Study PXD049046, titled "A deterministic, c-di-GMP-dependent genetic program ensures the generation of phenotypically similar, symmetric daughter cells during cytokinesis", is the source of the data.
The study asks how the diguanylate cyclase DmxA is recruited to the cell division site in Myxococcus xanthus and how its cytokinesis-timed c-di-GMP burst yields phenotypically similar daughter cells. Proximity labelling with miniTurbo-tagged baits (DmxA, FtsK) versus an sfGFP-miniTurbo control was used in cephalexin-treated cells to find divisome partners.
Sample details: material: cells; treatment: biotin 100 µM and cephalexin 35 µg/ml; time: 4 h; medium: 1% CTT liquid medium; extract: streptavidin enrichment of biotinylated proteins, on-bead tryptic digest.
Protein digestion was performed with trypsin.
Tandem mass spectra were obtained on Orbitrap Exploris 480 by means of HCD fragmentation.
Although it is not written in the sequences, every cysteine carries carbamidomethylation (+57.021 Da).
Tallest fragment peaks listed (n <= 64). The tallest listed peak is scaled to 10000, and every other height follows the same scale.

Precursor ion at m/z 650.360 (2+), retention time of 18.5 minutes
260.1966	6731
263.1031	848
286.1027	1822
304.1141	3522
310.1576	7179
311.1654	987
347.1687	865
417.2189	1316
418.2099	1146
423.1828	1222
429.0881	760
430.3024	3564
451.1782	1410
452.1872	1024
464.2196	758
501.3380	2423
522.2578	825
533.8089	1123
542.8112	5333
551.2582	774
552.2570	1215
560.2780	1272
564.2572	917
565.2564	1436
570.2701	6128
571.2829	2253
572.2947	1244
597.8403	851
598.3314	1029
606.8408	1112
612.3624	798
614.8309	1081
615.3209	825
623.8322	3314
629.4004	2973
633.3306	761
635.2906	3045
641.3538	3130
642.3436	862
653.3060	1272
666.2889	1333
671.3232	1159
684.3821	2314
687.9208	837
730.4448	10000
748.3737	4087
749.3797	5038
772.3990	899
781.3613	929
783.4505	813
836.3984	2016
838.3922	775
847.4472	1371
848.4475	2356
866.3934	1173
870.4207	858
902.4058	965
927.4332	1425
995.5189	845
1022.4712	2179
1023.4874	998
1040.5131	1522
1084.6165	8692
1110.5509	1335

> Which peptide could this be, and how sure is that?
SQK[+226.0776]TQAGILK
Conf.: 90%
Also possible: none

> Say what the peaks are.
730.4448 (y7), 1084.6165 (y8), 260.1966 (y2), 570.2701 (b3), 542.8112 (y8++), 430.3024 (y4), 641.3538 (precursor-H2O++), 629.4004 (y6), 501.3380 (y5), 1040.5131 (b8), 927.4332 (b7), 653.3060 (b4-H2O), 552.2570 (b3-H2O), 671.3232 (b4), 533.8089 (y8-H2O++), 606.8408 (y9++), 598.3314 (y9-NH3++), 1023.4874 (b8-NH3), 781.3613 (b5-H2O), 870.4207 (b6), 597.8403 (y9-H2O++), 464.2196 (b7++)

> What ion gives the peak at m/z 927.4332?
For m/z 927.4332, the assignment is b7: the first 7 residues (SQKTQAG), charge 1+.

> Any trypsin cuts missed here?
There are none.